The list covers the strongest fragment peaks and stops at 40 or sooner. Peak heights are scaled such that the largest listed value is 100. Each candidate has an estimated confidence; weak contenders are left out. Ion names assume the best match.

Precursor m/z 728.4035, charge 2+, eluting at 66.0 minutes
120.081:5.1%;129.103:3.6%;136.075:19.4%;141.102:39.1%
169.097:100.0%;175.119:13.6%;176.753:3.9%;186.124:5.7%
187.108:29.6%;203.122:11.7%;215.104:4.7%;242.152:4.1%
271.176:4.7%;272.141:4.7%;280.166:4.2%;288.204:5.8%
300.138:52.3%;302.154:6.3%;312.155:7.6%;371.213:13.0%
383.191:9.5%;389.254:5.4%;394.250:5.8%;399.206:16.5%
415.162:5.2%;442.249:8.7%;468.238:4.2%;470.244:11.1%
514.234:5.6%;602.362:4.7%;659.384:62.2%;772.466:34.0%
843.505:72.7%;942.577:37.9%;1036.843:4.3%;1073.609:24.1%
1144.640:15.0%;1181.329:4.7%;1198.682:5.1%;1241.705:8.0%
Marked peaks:
- 175.119: y1
- 288.204: y2
- 389.254: y3
- 602.362: y5
- 659.384: y6
- 772.466: y7
- 843.505: y8
- 942.577: y9
- 1073.609: y10
- 1144.640: y11
- 1241.705: y12
- 215.104: b2
- 312.155: b3
- 383.191: b4
- 514.234: b5
- 271.176: y2-17
- 187.108: a2
- 141.102: PA-28 internal
- 169.097: PA internal
- 242.152: ALG internal
- 300.138: PAM internal
- 302.154: AMV internal
- 399.206: VPAM internal
- 470.244: PAMVA internal
Proposed peptide: DVPAMVALGVNTIR
Confidence in the match: near certain
Formula: C63H110N18O19S
Theoretical neutral mass: 1454.7915 Da
Share of listed intensity explained: 84%
Backbone bonds with an ion: 11 of 13
Neutral mass: 1454.792 Da
Residues the ladder does not order: D1-V2, V10-N11

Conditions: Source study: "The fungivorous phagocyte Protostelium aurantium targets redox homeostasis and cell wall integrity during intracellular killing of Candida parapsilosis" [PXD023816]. The study covers Lodderomyces parapsilosis and Planoprotostelium fungivorum. Recorded for this sample: material: amoeba trophozoite cytoplasmic granules; medium: 2 mM phosphate buffer with Candida parapsilosis as food; extract: 2% acetic acid extract of membrane pellet, 10 kDa concentrated. Enzyme used for proteolysis: trypsin. Tandem mass spectra were obtained on Q Exactive HF.